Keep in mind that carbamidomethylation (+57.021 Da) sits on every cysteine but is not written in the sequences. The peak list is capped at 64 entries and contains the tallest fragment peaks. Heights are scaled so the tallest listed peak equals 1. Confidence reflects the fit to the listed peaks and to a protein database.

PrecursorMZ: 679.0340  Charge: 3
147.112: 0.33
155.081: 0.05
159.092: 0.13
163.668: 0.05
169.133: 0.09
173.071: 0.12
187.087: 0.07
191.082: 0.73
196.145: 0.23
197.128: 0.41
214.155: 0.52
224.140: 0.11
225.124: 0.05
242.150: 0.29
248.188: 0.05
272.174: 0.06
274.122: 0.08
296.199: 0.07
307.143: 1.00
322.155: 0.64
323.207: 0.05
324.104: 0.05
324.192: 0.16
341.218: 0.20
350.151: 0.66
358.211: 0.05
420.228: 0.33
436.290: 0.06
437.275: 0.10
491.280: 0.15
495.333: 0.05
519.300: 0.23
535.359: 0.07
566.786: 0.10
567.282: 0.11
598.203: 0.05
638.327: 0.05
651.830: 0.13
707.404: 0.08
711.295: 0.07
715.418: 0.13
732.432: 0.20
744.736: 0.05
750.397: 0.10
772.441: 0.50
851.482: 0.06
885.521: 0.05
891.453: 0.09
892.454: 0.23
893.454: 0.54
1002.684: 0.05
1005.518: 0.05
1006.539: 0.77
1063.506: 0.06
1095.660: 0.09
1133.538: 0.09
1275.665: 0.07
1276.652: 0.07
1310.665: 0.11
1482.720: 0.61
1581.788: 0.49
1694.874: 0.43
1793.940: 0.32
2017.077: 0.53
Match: QLVLVGDHCQLGPVVICK
Assignment confidence: confident, 99%
Mods: only the fixed ones
Formula: C89H151N25O25S2
Monoisotopic mass: 2034.0754 Da
Bonds covered: 12 of 17
From protein: Regulator of nonsense transcripts 1 (smg-2, O76512)
Location: 630-647
Protein's organism: Caenorhabditis elegans
Neutral mass: 2034.080 Da
Stretches of unproven order: Q1-L2, G6-D7, H8-Q10, P13-V14
Ions assigned: 147.112 y1, 155.081 GP internal, 169.133 PV-28 internal, 197.128 PV internal, 214.155 a2, 224.140 b2-18, 225.124 b2-17, 242.150 b2, 274.122 IC internal, 296.199 PVV internal, 307.143 y2, 323.207 b3-18, 324.192 b3-17, 341.218 b3, 358.211 y6(2+), 420.228 y3, 436.290 b4-18, 437.275 b4-17, 519.300 y4, 535.359 b5-18, 566.786 b10-18(2+), 651.830 b12-18(2+), 707.404 b7-18, 715.418 y6, 772.441 y7, 885.521 y8, 1133.538 b10-17, 1310.665 y11, 1482.720 y13, 1581.788 y14, 1694.874 y15, 1793.940 y16

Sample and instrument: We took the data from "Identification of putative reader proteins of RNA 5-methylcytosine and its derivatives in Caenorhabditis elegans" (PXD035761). The material is from Caenorhabditis elegans. Digest: trypsin. Acquired on Q Exactive. Charge deconvolution was applied to those fragments whose charge was readable.